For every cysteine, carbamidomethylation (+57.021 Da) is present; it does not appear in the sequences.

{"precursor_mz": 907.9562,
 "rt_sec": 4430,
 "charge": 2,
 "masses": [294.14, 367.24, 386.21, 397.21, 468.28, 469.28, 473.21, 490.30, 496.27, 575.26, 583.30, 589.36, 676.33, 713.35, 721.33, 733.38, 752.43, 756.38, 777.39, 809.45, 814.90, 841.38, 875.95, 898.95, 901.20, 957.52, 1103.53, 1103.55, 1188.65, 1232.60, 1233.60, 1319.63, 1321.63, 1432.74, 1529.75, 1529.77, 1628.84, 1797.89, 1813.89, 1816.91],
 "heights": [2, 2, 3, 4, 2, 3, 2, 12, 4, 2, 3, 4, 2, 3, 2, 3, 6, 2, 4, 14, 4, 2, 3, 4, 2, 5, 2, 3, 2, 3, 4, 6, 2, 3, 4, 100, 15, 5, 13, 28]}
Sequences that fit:
1. ADVPLSEM(+15.99)FGYVTTLR (prob. 99%)
Mods: oxidation on M8
Chemical formula: C81H127N19O26S
Explained intensity: 65%
Bonds covered: 10 of 15
Source protein: Elongation factor G (fusA, A0A1M5L9A9)
Position in protein: 668-683
Neutral mass: 1813.898 Da
Order not fixed by the main ion series: A1-D2, M8-F9, T13-R16
Fragment matches:
m/z 1529.77: y13
m/z 1628.84: y14
m/z 809.45: y7
m/z 490.30: y4
m/z 1319.63: y11
m/z 752.43: y6
m/z 589.36: y5
m/z 898.95: precursor-H2O²⁺
m/z 496.27: b5
m/z 1103.55: y9
m/z 583.30: b6
m/z 875.95: precursor-CH4SO²⁺
m/z 1432.74: y12
m/z 1232.60: y10
m/z 468.28: a5
m/z 721.33: int(PLSEM(+15.99)F)
m/z 841.38: b8-H2O
m/z 756.38: y13-H2O²⁺

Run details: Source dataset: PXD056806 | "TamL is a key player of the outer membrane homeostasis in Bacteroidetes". Species: Flavobacterium johnsoniae. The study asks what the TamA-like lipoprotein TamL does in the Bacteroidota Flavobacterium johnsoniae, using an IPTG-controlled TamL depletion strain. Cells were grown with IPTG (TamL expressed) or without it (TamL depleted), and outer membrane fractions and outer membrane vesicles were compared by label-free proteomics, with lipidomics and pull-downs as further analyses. Sample conditions: medium: CYE medium. For digestion, trypsin was used. Mass spectrometer used: timsTOF Pro.